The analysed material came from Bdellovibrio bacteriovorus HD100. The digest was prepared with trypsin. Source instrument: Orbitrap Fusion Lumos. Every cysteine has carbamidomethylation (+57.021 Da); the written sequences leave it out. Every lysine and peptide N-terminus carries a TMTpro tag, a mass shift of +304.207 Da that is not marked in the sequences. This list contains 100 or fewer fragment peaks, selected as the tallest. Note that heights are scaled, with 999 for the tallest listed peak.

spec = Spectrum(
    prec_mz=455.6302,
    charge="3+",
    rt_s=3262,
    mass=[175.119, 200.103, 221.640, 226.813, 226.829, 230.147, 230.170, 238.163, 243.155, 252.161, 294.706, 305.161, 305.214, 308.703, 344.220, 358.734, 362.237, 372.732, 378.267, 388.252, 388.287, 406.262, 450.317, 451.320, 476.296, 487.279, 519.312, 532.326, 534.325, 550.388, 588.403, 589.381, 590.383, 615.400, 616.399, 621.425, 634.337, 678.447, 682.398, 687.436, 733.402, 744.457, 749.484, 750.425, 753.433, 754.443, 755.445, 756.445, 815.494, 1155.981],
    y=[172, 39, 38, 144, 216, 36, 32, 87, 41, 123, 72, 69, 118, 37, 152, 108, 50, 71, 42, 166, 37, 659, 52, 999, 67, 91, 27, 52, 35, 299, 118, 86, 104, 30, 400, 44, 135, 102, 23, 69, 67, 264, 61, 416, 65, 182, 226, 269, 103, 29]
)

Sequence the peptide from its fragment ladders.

The 3+ precursor ion, m/z 455.6302, has neutral mass 1363.869 Da.

In the y series, reading runs from the C-terminus and begins at water plus a proton (19.018):
y1 451.320: +432.302 = K(+304.21)
y2 550.388: +99.068 = V
y3 621.425: +71.037 = A
y4 678.447: +57.022 = G
y5 749.484: +71.037 = A
From the final y ion to the full peptide (MH+): 615.39 = an unread stretch

In the b series, reading runs from the N-terminus and begins at a proton (1.007):
b1 406.262: +405.255 = T with the terminal +304.21
b3 616.399: +210.137 = tentatively L/I + P, order unknown
b4 687.436: +71.037 = A
b5 744.457: +57.021 = G
b6 815.494: +71.037 = A
MH+ less water exceeds the last b ion by 531.37, corresponding to tentatively K(+304.21) + V, order unknown

Reading, N- to C-terminus: T(210.137 Da)AGAVK (unresolved stretches are given as masses).

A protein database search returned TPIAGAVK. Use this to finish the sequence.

PI accounts for the 210.137 gap (calc. 210.137).
Its calculated mass is 1363.868 Da, and the precursor gives 1363.869.

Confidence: very strong, 99%
What each peak is: [(451.32, "y1"), (550.39, "y2"), (621.43, "y3"), (678.45, "y4"), (749.48, "y5"), (406.26, "b1"), (616.40, "b3"), (687.44, "b4"), (744.46, "b5"), (815.49, "b6"), (378.27, "a1"), (588.40, "a3"), (200.10, "int(AGA)"), (305.21, "whole tag")]